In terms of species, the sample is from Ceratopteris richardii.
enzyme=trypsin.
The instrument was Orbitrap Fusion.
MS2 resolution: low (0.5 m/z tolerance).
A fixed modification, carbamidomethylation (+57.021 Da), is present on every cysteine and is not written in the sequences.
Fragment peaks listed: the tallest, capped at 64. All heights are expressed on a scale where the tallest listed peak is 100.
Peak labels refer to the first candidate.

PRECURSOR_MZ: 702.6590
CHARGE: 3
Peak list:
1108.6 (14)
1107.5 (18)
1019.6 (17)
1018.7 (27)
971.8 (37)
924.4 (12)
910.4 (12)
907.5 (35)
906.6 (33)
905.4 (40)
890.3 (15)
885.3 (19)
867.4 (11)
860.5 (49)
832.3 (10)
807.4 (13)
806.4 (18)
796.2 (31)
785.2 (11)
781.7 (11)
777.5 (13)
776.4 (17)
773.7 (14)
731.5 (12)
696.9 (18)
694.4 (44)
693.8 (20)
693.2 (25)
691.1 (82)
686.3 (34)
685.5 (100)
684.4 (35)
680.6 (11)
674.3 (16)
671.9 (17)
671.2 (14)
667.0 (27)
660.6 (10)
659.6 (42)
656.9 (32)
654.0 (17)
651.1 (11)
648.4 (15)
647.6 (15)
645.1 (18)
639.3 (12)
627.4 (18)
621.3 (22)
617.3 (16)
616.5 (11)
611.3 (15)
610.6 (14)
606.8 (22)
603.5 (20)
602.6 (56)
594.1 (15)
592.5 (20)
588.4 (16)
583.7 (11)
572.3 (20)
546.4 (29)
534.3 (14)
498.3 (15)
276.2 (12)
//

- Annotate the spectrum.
  276.2 is y2; 534.3 is y4; 776.4 is y6; 905.4 is y7; 1018.7 is y8; 602.6 is y10(2+); 667.0 is y11(2+); 731.5 is y12(2+); 796.2 is y13(2+); 860.5 is y14(2+); 924.4 is y15(2+); 498.3 is b4-H2O; 885.3 is b7-H2O; 656.9 is b11-H2O(2+); 696.9 is parent-H2O(3+); 1019.6 is y8 M+1

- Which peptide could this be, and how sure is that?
  EEKEEEEGKLEEIEEEK
Confidence in the match: very high, 99%